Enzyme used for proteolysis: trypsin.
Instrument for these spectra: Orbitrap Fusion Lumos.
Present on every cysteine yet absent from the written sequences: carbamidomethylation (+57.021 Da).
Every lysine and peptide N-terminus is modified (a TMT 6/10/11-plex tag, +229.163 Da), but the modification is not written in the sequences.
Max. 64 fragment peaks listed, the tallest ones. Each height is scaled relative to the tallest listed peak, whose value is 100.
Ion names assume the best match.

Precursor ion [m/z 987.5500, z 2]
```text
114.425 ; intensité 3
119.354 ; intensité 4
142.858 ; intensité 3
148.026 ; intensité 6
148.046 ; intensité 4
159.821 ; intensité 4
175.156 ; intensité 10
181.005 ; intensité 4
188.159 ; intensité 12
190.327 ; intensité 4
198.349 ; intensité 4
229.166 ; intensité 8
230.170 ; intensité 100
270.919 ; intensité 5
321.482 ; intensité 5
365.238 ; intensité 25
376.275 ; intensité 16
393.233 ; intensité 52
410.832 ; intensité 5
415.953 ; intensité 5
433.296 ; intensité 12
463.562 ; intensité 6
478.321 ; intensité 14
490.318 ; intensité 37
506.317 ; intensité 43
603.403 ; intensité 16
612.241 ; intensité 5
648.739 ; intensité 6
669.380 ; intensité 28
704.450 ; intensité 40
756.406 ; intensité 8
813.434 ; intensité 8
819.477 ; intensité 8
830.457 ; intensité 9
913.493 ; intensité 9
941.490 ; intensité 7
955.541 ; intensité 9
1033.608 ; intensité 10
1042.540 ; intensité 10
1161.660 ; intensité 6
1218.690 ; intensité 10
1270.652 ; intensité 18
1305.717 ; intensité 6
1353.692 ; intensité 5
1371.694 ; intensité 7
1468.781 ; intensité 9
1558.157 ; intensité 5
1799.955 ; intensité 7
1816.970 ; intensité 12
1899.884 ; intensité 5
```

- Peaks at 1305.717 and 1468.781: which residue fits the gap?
  Gap 163.064: tyrosine (Y), residue mass 163.063.

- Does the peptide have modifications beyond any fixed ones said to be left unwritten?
  No modifications to list.

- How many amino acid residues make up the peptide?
  It contains 14 residues.

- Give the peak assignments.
  376.28 -> y(1) | 433.30 -> y(2) | 490.32 -> y(3) | 603.40 -> y(4) | 704.45 -> y(5) | 819.48 -> y(6) | 1033.61 -> y(8) | 1161.66 -> y(9) | 1218.69 -> y(10) | 1305.72 -> y(11) | 1468.78 -> y(12) | 393.23 -> b(1) | 506.32 -> b(2) | 669.38 -> b(3) | 756.41 -> b(4) | 813.43 -> b(5) | 941.49 -> b(6) | 1042.54 -> b(7) | 1270.65 -> b(9) | 1371.69 -> b(10) | 1353.69 -> b(10)-H2O | 365.24 -> a(1) | 478.32 -> a(2) | 913.49 -> a(6) | 230.17 -> cleaved tag

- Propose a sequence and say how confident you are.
  YLYSGQTLDTLGGK
P(correct): 0.99
Lower-ranked matches: none

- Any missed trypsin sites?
  Zero missed sites.

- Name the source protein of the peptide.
  Transforming growth factor-beta-induced protein ig-h3 (Tgfbi, P82198), residues 448 to 461.

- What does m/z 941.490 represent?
  m/z 941.490 corresponds to b(6), i.e. the first 6 residues (YLYSGQ), charge 1+.

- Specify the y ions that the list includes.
  y1, y2, y3, y4, y5, y6, y8, y9, y10, y11 and y12.